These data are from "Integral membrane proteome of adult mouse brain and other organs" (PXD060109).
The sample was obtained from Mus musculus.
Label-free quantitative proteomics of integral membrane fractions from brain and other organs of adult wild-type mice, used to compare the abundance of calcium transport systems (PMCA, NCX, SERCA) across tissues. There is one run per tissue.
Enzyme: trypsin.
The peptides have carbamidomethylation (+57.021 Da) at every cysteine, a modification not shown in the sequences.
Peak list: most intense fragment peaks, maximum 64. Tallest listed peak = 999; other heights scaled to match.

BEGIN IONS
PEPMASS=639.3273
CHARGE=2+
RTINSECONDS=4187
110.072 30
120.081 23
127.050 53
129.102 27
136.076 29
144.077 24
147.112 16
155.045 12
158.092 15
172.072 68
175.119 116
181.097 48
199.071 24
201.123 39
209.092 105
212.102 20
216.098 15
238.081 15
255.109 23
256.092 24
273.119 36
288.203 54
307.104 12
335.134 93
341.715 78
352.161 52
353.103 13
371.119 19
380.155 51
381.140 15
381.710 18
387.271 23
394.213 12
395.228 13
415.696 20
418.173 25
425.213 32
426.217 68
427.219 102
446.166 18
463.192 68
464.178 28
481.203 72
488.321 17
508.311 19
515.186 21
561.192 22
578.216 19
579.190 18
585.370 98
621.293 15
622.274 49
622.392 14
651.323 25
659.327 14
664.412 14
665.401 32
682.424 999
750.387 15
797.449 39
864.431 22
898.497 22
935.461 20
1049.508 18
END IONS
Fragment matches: 682.424 y6; 175.119 y1; 209.092 b2; 585.370 y5; 341.715 y6²⁺; 481.203 b5; 463.192 b5-H2O; 172.072 int GN; 288.203 y2; 352.161 a4; 380.155 b4; 181.097 a2; 201.123 int TV; 797.449 y7; 273.119 int GNT; 665.401 y6-NH3; 464.178 b5-NH3; 144.077 int GN-CO; 255.109 int GNT-H2O; 387.271 y3; 898.497 y8; 578.216 b6-H2O; 508.311 int PPTVI; 488.321 y4; 216.098 int NT; 158.092 y1-NH3; 664.412 y6-H2O; 395.228 int PPTV
Candidate: (-17.03)-QPGNTDPPTVIR
Confidence in the match: very high, 99%
Other possibilities: none found
Backbone bonds with an ion: 9 of 11
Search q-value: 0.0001